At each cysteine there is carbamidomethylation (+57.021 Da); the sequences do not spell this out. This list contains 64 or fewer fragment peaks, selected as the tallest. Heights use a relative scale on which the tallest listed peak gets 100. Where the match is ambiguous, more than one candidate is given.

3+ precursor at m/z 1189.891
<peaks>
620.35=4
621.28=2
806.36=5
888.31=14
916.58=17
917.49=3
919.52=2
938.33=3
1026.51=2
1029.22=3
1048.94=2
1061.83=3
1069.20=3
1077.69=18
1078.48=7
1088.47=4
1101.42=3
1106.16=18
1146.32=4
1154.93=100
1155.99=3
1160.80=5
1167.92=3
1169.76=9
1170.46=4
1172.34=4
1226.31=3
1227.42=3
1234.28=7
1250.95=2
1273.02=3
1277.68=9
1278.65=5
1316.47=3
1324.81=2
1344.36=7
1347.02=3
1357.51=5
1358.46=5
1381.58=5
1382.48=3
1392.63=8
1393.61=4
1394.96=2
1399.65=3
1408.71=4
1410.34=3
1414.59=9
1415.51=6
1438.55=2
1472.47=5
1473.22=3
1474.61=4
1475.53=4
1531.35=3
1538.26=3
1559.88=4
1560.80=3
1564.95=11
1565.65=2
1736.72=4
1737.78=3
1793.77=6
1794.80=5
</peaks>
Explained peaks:
620.35  y5+
806.36  y6+
888.31  b16-H2O++ or y15++
916.58  y16++
919.52  y7+
938.33  b8+
1077.69  y19++
1088.47  b20++
1101.42  b9+
1106.16  y20++
1169.76  y21++
1234.28  y22++
1277.68  y10+
1278.65  y10+ M+1
1357.51  b11+
1358.46  b11+ M+1
1381.58  b25++
1392.63  y11+
1393.61  y11+ M+1
1414.59  b12+
1415.51  b12+ M+1
1474.61  b26++
1564.95  y28++
1736.72  b15+
1737.78  b15+ M+1
1793.77  b16+
1794.80  b16+ M+1
Top hit: (+42.01)-AYYGQQQGYQQGPPQGPPGMDPNFLWGIFQR 0.99
Modified residues: acetylation on the N-terminus
Intensity explained: 47%
Bonds covered: 13 of 30
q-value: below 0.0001
Observed mass: 3566.651 Da

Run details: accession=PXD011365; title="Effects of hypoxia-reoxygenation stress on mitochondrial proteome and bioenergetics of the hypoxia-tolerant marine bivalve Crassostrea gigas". Biological source: Magallana gigas. Conditions of this sample: material: gill mitochondria; extract: phosphoprotein-enriched mitochondrial proteins. The protease used was trypsin. Fragment masses are of low resolution, good to about 0.5 m/z.